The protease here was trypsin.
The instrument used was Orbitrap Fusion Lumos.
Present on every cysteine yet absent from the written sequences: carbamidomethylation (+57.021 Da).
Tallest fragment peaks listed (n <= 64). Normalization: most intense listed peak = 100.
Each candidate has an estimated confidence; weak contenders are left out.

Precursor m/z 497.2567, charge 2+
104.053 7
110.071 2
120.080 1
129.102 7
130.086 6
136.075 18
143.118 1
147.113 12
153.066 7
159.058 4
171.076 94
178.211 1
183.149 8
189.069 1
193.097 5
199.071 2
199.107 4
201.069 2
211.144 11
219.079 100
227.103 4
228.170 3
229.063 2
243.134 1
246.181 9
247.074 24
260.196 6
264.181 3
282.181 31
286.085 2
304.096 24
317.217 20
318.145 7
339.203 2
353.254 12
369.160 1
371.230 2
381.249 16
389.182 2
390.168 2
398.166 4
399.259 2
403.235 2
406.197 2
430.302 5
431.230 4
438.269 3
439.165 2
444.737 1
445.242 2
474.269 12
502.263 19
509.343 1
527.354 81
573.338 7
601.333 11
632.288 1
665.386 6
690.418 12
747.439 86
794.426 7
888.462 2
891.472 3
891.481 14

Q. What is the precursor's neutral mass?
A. It comes to 992.499 Da, via (m/z − 1.00728) × 2.

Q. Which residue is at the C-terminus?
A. Lysine [K].

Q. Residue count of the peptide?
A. Residues: 9.

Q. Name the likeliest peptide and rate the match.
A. DMGYPLAVK
Probability correct: 99%
Other contenders: -

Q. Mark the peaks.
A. immonium M at 104.053, y1-H2O at 129.102, y1-NH3 at 130.086, immonium Y at 136.075, y1 at 147.113, int PL-CO at 183.149, int MG at 189.069, int PL at 211.144, a2 at 219.079, y2-H2O at 228.170, b2-H2O at 229.063, y2 at 246.181, b2 at 247.074, y5^2+ at 264.181, int PLA at 282.181, b3-H2O at 286.085, b3 at 304.096, y3 at 317.217, int GYP at 318.145, int PLAV at 381.249, y4 at 430.302, y8-NH3^2+ at 431.230, int YPLA at 445.242, y5 at 527.354, y6 at 690.418, y7 at 747.439

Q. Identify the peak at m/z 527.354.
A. Ion: y5. m/z: 527.354. Corresponds to the last 5 residues (PLAVK), charge 1+.

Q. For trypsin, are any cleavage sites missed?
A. Missed sites: 0.

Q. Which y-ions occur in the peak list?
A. y1, y2, y3, y4, y5, y6 and y7.

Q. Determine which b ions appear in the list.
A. b2 and b3.